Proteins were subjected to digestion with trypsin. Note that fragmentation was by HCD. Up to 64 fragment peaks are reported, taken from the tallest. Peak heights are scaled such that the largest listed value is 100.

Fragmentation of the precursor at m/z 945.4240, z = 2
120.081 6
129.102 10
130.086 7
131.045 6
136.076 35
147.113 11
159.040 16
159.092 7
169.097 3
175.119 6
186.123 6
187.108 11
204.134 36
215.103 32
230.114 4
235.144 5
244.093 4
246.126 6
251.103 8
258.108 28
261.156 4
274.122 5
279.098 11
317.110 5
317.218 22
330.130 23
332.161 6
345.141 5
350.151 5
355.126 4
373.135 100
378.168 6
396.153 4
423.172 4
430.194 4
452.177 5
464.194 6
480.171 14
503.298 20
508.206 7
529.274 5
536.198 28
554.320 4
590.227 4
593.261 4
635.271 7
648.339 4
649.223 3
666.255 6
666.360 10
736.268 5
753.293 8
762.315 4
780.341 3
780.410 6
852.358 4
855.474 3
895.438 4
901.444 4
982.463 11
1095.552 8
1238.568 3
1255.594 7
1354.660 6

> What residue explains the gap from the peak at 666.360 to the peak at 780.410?
Gap 114.050: asparagine (N), residue mass 114.043.

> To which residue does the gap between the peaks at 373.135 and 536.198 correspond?
Measured gap 163.063 versus residue mass 163.063: a match to tyrosine (Y).

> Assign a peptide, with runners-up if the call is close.
1. [+43.0058]-DVDYVC[+57.0215]ISDNYWLGK, very strong

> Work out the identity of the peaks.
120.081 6 ?
129.102 10 y1-H2O
130.086 7 y1-NH3
131.045 6 a1
136.076 35 Y immonium
147.113 11 y1
159.040 16 b1
159.092 7 W immonium
169.097 3 ?
175.119 6 ?
186.123 6 y2-H2O
187.108 11 y2-NH3
204.134 36 y2
215.103 32 internal-VD
230.114 4 a2
235.144 5 ?
244.093 4 ?
246.126 6 internal-C[+57.0215]I-CO
251.103 8 internal-DY-CO
258.108 28 b2
261.156 4 ?
274.122 5 internal-C[+57.0215]I
279.098 11 internal-DY
317.110 5 internal-SDN
317.218 22 y3
330.130 23 ?
332.161 6 ?
345.141 5 a3
350.151 5 internal-YW
355.126 4 b3-H2O
373.135 100 b3
378.168 6 internal-VDY
396.153 4 ?
423.172 4 internal-YVC[+57.0215]
430.194 4 internal-ISDN
452.177 5 ?
464.194 6 internal-NYW
480.171 14 internal-SDNY
503.298 20 y4
508.206 7 a4
529.274 5 ?
536.198 28 b4
554.320 4 ?
590.227 4 ?
593.261 4 ?
635.271 7 b5
648.339 4 ?
649.223 3 ?
666.255 6 ?
666.360 10 y5
736.268 5 ?
753.293 8 ?
762.315 4 ?
780.341 3 ?
780.410 6 y6
852.358 4 ?
855.474 3 ?
895.438 4 y7
901.444 4 ?
982.463 11 y8
1095.552 8 y9
1238.568 3 ?
1255.594 7 ?
1354.660 6 ?

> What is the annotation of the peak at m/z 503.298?
The ion at m/z 503.298 is y4, corresponding to the last 4 residues (WLGK), charge 1+.

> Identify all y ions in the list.
y1, y2, y3, y4, y5, y6, y7, y8 and y9.